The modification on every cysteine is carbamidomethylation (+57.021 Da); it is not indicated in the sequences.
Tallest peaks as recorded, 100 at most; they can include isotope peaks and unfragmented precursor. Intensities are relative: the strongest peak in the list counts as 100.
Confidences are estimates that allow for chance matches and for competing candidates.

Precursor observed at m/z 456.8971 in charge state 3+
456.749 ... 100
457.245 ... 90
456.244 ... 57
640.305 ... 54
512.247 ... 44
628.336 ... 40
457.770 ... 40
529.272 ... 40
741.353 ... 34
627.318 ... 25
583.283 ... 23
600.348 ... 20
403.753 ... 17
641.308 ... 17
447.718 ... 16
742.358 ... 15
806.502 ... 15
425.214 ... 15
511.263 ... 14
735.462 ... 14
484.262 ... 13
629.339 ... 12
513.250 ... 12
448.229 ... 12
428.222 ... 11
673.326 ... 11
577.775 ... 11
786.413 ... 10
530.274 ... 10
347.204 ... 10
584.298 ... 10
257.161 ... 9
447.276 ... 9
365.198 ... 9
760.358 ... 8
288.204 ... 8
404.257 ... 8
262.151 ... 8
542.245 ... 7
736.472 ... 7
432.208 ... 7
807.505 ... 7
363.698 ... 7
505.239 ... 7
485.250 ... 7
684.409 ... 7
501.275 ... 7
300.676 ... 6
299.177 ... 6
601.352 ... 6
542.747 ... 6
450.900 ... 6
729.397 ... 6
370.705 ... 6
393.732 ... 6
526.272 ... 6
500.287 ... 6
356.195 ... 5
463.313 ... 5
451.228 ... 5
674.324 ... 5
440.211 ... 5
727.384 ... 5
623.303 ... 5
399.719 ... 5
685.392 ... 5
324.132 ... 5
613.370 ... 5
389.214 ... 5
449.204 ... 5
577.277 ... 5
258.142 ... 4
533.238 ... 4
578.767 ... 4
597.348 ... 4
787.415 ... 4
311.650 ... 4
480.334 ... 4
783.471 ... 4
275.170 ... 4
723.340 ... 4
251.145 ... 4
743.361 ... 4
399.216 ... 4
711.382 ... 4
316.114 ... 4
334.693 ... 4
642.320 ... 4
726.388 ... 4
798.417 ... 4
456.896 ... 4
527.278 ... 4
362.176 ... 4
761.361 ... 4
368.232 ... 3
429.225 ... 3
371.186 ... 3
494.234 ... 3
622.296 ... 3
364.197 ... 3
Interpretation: ARAETVTGASYSR
Confidence: 90%
Mass error: -7.2 ppm
Share of listed intensity explained: 40%
Backbone bonds with an ion: 9 of 12
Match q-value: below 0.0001
Precursor neutral mass: 1367.669 Da
Residues the ladder does not order: A1-A3, S12-R13
Explained peaks:
y2	262.151
b3	299.177
y6-H2O++	311.650
b7-H2O++	356.195
y7-H2O++	362.176
b7++	365.198
y7++	371.186
y3	425.214
b4	428.222
b4 isotope	429.225
precursor-H2O+++	450.900
precursor-NH3+++	451.228
y4-H2O	494.234
a5	501.275
b5-H2O	511.263
y4	512.247
y4 isotope	513.250
b5	529.272
b5 isotope	530.274
y5	583.283
a6	600.348
a6 isotope	601.352
y6-H2O	622.296
b6	628.336
b6 isotope	629.339
y6	640.305
y6 isotope	641.308
b7-H2O	711.382
y7-H2O	723.340
b7	729.397
y7	741.353
y7 isotope	742.358
y7 2nd isotope	743.361
b8	786.413
b8 isotope	787.415

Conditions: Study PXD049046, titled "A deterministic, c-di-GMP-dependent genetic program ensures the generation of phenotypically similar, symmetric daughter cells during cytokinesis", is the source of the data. Sample source (organism): Myxococcus xanthus. Experimental condition: material: cells; treatment: biotin 100 µM and cephalexin 35 µg/ml; time: 4 h; medium: 1% CTT liquid medium; extract: streptavidin enrichment of biotinylated proteins, on-bead tryptic digest. Enzyme: trypsin. Peptides were fragmented with HCD and the spectra were recorded on Orbitrap Exploris 480.